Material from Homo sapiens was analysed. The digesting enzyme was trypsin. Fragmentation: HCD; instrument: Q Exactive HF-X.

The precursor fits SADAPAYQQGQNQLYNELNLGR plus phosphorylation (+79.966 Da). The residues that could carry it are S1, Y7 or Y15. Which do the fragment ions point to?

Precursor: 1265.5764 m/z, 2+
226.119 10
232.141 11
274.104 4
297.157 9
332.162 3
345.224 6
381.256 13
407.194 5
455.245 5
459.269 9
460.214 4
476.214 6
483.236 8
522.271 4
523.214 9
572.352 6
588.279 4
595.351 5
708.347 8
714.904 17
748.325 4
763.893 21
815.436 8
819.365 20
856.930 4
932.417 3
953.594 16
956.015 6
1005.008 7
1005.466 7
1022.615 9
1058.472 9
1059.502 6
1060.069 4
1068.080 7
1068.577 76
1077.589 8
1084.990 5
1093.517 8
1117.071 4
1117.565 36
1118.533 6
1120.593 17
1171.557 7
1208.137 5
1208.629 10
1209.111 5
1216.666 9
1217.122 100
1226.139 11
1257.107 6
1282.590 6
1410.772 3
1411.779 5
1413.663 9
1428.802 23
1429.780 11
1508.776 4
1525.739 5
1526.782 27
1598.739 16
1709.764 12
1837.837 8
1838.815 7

On the basis of y8 at 1058.472, y11 at 1413.663 and y13 at 1598.739, the site that fits is Y15, not Y7. A fit to y8 at 1058.472, y11 at 1413.663 and y13 at 1598.739 is obtained with Y15 and not with S1. Position of the modification: Y15. Written out: SADAPAYQQGQNQLY(+79.97)NELNLGR.

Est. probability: 99%
Fragment matches: 232.141 = y2, 274.104 = b3, 345.224 = y3, 459.269 = y4, 572.352 = y5, 815.436 = y7, 932.417 = b9, 1058.472 = y8, 1084.990 = y18-17^2, 1093.517 = y18^2, 1171.557 = y9, 1282.590 = y10-17, 1413.663 = y11, 1598.739 = y13, 1709.764 = y14-17, 1837.837 = y15-17